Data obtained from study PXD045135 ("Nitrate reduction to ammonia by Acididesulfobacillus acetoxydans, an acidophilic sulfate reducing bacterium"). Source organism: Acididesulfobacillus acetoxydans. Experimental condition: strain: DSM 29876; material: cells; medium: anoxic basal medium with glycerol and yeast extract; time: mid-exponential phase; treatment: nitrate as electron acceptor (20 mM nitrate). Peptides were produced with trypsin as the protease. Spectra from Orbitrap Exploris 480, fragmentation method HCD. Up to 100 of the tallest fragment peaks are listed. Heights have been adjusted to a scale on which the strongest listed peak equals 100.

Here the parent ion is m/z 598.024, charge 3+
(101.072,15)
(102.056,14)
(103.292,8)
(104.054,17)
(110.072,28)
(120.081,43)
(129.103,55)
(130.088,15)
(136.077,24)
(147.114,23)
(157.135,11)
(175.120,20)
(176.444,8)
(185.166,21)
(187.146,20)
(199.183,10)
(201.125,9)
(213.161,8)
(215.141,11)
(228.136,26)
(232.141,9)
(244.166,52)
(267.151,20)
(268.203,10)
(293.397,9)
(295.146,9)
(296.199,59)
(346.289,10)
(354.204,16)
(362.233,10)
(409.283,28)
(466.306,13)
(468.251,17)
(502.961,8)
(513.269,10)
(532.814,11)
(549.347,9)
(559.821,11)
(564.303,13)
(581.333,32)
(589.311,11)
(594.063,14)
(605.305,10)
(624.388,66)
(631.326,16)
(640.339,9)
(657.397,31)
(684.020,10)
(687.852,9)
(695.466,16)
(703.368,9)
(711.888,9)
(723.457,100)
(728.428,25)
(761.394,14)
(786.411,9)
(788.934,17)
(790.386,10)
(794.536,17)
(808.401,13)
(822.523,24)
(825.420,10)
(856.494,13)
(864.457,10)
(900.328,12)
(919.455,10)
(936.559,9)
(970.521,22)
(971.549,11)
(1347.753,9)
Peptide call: VRIPSAVVNQALNSVPK
Est. probability: 99%
Mods: none; Cleavages seen: 9 of 16; Species: Acididesulfobacillus acetoxydans; Neutral mass: 1791.050 Da
Peak labels: 101.072 immonium Q, 129.103 y1-H2O+, 130.088 y1-NH3+, 147.114 y1+, 244.166 y2+, 362.233 b7++, 466.306 b4+, 532.814 b10++, 559.821 b11-NH3++, 624.388 b6+, 657.397 y6+, 723.457 b7+, 728.428 y7+, 822.523 b8+, 856.494 y8+, 936.559 b9+, 970.521 y9+